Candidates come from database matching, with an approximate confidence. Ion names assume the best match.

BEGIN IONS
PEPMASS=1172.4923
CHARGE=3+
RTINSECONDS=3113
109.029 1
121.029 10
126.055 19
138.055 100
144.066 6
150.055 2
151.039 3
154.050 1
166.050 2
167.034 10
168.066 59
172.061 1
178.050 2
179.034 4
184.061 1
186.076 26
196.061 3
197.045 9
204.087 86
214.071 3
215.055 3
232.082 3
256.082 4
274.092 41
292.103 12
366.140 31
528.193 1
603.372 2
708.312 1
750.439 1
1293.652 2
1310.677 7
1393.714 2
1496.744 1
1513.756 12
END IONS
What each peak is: 138.06 (HexNAc fragment oxonium), 204.09 (HexNAc oxonium), 168.07 (HexNAc-2H2O oxonium), 274.09 (NeuAc-H2O oxonium), 366.14 (HexHexNAc oxonium), 186.08 (HexNAc-H2O oxonium), 1513.76 (Y1), 292.10 (NeuAc oxonium), 1310.68 (Y0), 144.07 (HexNAc fragment oxonium), 603.37 (y5), 708.31 (b6), 750.44 (y6), 528.19 (Hex2HexNAc oxonium)
Match: NANFN[Glycan:HexNAc4Hex5NeuAc2]FTELLK
Reliability: fairly confident
PTMs: an N-glycan of composition HexNAc4Hex5NeuAc2 on N5
Formula: C144H227N21O79
Monoisotopic mass: 3514.4391 Da
Bonds covered: 2 of 10
Source protein: Haptoglobin (LOC100067869, F6XWM5)
Location: 247-257

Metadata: The specimen is from Equus caballus. Sample conditions: material: synovial fluid; extract: native (no depletion). Digestion enzyme: trypsin. MS/MS acquired on Q Exactive.